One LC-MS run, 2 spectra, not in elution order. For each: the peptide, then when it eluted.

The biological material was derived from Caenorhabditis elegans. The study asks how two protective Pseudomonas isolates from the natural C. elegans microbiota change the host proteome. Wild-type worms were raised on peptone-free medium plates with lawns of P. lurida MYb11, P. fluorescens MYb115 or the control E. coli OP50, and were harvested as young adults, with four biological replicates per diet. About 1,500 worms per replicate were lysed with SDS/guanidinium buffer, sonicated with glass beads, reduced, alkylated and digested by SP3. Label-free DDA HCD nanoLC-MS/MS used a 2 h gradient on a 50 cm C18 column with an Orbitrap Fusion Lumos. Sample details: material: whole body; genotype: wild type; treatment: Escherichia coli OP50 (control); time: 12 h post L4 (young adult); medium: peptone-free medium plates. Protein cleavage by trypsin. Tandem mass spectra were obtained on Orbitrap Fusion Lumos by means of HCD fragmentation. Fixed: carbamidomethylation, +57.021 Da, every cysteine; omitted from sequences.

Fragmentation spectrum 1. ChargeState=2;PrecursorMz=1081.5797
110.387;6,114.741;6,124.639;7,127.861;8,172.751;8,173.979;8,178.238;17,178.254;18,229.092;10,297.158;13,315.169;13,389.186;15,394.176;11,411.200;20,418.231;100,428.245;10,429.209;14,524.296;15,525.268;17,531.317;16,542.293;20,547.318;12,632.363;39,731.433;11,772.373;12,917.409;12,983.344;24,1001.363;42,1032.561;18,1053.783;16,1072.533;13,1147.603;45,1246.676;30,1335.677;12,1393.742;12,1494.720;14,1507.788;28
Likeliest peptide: INNSLLNFVN(deam)GMLVTLPSSK
Certainty: 0.95
Annotation: [(229.092, "NN internal"), (297.158, "NSL-18 internal"), (315.169, "NSL internal"), (411.200, "b4-18"), (418.231, "y4"), (429.209, "b4"), (525.268, "b5-17"), (531.317, "y5"), (542.293, "b5"), (632.363, "y6"), (731.433, "y7"), (1147.603, "y11"), (1246.676, "y12"), (1393.742, "y13"), (1507.788, "y14")]
Elution time: 154.3 minutes

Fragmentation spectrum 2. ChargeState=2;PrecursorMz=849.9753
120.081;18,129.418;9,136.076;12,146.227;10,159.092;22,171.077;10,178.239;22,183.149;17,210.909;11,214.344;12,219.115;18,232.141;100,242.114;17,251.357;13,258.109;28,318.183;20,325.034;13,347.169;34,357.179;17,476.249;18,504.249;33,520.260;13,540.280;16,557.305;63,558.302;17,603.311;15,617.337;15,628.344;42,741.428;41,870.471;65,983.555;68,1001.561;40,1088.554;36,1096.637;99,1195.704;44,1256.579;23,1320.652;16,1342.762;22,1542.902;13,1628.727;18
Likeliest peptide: VGEAFVLIELAPLN(deam)GR
Certainty: 0.99
Annotation: [(120.081, "imm(F)"), (219.115, "AF internal"), (232.141, "y2"), (258.109, "GEA internal"), (318.183, "AFV internal"), (347.169, "y3"), (357.179, "b4"), (476.249, "a5"), (504.249, "b5"), (540.280, "y5-17"), (557.305, "y5"), (603.311, "b6"), (628.344, "y6"), (741.428, "y7"), (870.471, "y8"), (983.555, "y9"), (1096.637, "y10"), (1195.704, "y11")]
Elution time: 158.4 minutes